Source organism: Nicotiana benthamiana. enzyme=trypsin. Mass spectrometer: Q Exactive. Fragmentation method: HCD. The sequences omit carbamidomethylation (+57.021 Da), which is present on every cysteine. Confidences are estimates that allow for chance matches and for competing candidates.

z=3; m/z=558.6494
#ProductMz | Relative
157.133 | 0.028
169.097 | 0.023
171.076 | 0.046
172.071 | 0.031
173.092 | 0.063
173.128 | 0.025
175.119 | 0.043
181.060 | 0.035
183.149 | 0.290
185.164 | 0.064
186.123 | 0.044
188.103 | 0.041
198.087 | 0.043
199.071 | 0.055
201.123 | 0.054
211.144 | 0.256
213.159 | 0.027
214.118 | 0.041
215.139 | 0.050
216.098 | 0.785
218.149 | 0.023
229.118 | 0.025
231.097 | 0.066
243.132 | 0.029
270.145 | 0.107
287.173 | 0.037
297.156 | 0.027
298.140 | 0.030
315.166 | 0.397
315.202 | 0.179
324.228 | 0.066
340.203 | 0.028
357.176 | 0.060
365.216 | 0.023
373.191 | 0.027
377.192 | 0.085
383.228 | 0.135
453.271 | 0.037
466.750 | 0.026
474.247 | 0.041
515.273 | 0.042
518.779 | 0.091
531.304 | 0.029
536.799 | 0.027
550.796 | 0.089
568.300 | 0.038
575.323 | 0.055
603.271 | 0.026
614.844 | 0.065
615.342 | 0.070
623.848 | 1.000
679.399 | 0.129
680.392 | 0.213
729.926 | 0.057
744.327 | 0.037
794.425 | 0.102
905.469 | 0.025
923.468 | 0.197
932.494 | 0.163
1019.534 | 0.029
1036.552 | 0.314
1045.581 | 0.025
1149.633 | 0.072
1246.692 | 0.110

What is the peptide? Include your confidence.
TNVIPIIEDARHPAK, probability 0.99

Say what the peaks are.
- y2, 218.149
- y3, 315.202
- y6, 679.399
- y6^2, 340.203
- y7, 794.425
- y8, 923.468
- y9, 1036.552
- y9^2, 518.779
- y10, 1149.633
- y10^2, 575.323
- y11, 1246.692
- y11^2, 623.848
- y12^2, 680.392
- y13^2, 729.926
- b2, 216.098
- b3, 315.166
- y2-17, 201.123
- y9-17, 1019.534
- y11-18^2, 614.844
- b2-18, 198.087
- b2-17, 199.071
- b3-18, 297.156
- b3-17, 298.140
- a2, 188.103
- a3, 287.173
- PA internal, 169.097
- IP-28 internal, 183.149
- VI-28 internal, 185.164
- NV-28 internal, 186.123
- IP internal, 211.144
- VI internal, 213.159
- NV internal, 214.118
- IE-28 internal, 215.139
- IE internal, 243.132
- IPI internal, 324.228
- PIIE internal, 453.271
- PIIED internal, 568.300
- y11-18^2 isotope, 615.342